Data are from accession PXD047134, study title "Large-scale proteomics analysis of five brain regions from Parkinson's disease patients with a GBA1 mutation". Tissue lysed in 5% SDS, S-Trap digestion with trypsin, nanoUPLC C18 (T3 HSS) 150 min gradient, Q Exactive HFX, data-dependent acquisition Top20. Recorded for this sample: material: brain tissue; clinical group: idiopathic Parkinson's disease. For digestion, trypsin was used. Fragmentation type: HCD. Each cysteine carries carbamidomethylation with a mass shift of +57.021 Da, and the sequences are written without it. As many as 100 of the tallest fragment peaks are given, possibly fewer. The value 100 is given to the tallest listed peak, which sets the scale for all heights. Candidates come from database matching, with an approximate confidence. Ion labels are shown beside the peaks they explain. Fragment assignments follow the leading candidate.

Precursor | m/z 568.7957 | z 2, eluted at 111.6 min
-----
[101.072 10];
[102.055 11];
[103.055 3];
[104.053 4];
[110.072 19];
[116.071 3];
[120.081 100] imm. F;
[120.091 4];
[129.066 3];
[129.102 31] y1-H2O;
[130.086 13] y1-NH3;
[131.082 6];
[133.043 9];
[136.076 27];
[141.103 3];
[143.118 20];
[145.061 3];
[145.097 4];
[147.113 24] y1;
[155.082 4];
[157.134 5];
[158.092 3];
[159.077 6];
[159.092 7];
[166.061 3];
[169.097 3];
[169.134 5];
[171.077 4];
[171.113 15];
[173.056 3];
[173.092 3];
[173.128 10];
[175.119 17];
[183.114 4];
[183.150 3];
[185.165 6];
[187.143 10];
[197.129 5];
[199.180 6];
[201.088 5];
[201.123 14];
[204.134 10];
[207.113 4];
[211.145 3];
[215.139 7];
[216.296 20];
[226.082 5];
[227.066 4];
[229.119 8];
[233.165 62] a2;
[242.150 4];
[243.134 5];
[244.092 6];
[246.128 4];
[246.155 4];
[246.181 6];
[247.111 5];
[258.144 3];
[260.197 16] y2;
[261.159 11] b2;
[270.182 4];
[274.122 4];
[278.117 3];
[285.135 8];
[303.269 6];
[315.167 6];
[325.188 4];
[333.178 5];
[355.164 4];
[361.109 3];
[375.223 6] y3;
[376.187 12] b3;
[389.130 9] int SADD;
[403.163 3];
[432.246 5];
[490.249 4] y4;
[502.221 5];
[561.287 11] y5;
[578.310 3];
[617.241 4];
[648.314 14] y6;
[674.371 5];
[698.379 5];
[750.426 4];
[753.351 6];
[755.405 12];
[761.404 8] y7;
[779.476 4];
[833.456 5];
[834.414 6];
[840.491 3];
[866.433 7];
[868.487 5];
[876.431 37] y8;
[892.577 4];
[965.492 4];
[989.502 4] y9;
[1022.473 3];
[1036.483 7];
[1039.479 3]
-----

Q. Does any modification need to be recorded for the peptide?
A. None.

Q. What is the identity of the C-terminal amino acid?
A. Lysine, written K.

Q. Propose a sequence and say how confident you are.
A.
1. FIDLSADDIK (secure, 99%)

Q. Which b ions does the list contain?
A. b2 and b3.

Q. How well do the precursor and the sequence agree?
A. The calculated m/z equals 568.7953; accordingly, the error equals +0.7 ppm.

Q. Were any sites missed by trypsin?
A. None.